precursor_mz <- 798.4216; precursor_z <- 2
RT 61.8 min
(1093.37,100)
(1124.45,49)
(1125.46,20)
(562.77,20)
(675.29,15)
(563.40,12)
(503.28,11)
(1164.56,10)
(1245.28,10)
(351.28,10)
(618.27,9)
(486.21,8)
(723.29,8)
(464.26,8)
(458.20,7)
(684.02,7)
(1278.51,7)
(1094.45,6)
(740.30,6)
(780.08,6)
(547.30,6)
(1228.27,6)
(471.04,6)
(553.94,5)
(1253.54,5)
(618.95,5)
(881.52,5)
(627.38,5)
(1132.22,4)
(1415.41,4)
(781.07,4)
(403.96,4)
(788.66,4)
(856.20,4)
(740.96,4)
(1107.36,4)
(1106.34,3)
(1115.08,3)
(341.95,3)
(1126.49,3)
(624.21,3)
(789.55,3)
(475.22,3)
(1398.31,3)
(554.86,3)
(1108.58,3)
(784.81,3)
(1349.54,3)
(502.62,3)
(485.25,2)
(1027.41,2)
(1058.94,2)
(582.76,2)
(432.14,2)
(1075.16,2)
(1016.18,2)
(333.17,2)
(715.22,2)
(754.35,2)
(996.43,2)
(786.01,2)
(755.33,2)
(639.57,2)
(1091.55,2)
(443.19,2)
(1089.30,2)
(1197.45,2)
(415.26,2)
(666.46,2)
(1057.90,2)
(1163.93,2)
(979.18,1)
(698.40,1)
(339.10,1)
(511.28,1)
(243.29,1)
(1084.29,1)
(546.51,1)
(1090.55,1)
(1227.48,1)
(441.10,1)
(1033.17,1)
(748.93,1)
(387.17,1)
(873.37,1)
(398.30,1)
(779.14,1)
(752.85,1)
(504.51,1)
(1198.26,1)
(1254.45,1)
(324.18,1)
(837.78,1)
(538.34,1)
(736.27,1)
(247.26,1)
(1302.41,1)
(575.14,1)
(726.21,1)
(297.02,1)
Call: DLLEPGC(cam)SVLLNHK via the M+1 peak, 90%
PTMs: carbamidomethylation on C7
Molecular formula: C69H115N19O22S
Measured neutral mass: 1594.829 Da (M+1 peak)
Residues the ladder does not order: G6-S8, L10-K14
Fragment ions:
- b3, 341.95
- b4, 471.04
- y10++, 562.77
- y11-H2O++, 618.27
- y5, 624.21
- y11++, 627.38
- y12-H2O++ or y12-NH3++, 675.29
- y6, 723.29
- y13++, 740.30
- y9, 1027.41
- y10-H2O, 1106.34
- y10-NH3, 1107.36
- y10, 1124.45
- y10 M+1, 1125.46
- y11, 1253.54
- y11 M+1, 1254.45
- y12-NH3, 1349.54

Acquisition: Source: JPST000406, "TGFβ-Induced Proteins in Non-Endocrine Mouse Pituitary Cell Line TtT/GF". The sample comes from Mus musculus. Protein cleavage by trypsin. Instrument used: LTQ Orbitrap. Fragment masses are of low resolution, good to about 0.5 m/z.